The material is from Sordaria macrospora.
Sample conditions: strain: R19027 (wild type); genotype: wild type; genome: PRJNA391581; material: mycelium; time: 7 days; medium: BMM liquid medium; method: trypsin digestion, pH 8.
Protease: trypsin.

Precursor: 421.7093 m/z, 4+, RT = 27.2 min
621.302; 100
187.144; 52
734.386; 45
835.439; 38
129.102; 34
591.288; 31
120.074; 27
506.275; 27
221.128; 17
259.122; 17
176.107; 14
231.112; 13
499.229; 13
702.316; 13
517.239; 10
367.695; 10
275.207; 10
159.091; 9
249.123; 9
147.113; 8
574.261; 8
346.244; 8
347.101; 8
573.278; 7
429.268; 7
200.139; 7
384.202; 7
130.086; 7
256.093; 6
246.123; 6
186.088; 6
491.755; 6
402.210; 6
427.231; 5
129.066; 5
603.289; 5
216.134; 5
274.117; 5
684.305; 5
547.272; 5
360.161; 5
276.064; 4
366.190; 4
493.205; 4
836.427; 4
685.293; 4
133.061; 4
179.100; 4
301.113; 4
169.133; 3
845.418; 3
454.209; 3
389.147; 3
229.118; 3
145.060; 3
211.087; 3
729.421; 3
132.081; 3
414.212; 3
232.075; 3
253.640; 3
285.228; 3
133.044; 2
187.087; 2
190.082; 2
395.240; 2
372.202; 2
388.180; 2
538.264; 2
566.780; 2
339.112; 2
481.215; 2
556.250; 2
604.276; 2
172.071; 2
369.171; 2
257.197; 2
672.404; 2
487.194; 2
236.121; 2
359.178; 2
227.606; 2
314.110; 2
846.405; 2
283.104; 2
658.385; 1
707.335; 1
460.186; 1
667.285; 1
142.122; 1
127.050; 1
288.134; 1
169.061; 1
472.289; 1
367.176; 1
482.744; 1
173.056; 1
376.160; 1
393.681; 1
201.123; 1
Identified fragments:
ion	m/z
y1 +K	147.113
y2 +K	275.207
y3 +A	346.244
y4 +C[Carbamidomethyl]	506.275
y4^2	253.640
y5 +D	621.302
y6 +I	734.386
y6^2	367.695
y7 +T	835.439
y8^2 +F	491.755
b2 +KS	216.134
b3 +W	402.210
b4 +N[Deamidated]	517.239
b4^2	259.122
b5 +G	574.261
b6 +Q	702.316
y1-18	129.102
y1-17	130.086
y2-18	257.197
y5-18	603.289
y5-17	604.276
y6-17^2	359.178
y8-18^2	482.744
y9-17^2	547.272
b3-18	384.202
b4-18	499.229
b5-18	556.250
b6-18	684.305
b6-17	685.293
int(N[Deamidated]G-28)	145.060
int(N[Deamidated]G)	173.056
int(GQ)	186.088
int(AK)	200.139
int(ID-28)	201.123
int(FT-28)	221.128
int(ID)	229.118
int(FT-18)	231.112
int(C[Carbamidomethyl]A)	232.075
int(SW-28)	246.123
int(FT)	249.123
int(SW)	274.117
int(DC[Carbamidomethyl])	276.064
int(N[Deamidated]GQ)	301.113
int(DC[Carbamidomethyl]A)	347.101
int(SWN[Deamidated])	389.147
int(IDC[Carbamidomethyl]A)	460.186
int(WN[Deamidated]GQ)	487.194
immonium C(cam)	133.044
immonium W	159.091
Best candidate: KSWN[Deamidated]GQFTIDC[Carbamidomethyl]AKK [0.98]
Modifications: deamidation on N4 and carbamidomethylation on C11
Elemental formula: C74H114N20O23S
Calculated monoisotopic mass: 1682.8086 Da
Intensity explained: 67%
Bond coverage: 12 of 13
From protein: Peptidase A1 domain-containing protein (SMACR_03712, A0A8S8ZYK3)
Location: 308-321
Species: Sordaria macrospora
Neutral mass: 1682.808 Da
Order not shown by the fragments: K1-S2